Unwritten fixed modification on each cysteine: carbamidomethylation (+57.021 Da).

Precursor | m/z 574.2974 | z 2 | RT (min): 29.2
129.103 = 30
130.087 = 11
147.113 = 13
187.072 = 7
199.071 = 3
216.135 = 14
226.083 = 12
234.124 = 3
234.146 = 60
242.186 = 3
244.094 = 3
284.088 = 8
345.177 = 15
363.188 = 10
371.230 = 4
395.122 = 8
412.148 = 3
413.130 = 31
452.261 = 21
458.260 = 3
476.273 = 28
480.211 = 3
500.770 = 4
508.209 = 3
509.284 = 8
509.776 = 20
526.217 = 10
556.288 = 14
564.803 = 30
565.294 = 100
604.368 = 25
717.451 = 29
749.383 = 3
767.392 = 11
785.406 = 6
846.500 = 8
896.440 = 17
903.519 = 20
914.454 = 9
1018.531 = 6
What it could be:
#1 EN[+0.9840]GELKIESK - 0.99
Modified residues: deamidation on N2 | Chemical formula: C48H82N12O20 | Theoretical neutral mass: 1146.5768 Da | Precursor error: +3.0 ppm | Protein's organism: Homo sapiens | Observed mass: 1146.580 Da | Order not shown by the fragments: none
Labelled peaks: y1 (147.113), y2 (234.146), y3 (363.188), y4 (476.273), y5 (604.368), y6 (717.451), y7 (846.500), y8 (903.519), y8^2 (452.261), y9^2 (509.776), b7 (785.406), b8 (914.454), y1-18 (129.103), y1-17 (130.087), y2-18 (216.135), y3-18 (345.177), y4-18 (458.260), y9-18^2 (500.770), b3-18 (284.088), b4-18 (413.130), b5-18 (526.217), b7-18 (767.392), b8-18 (896.440), parent-18^2 (565.294), internal-GE (187.072), internal-LK (242.186), internal-ELK (371.230)

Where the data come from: The origin of the sample is Homo sapiens. Fragment ions were generated by HCD.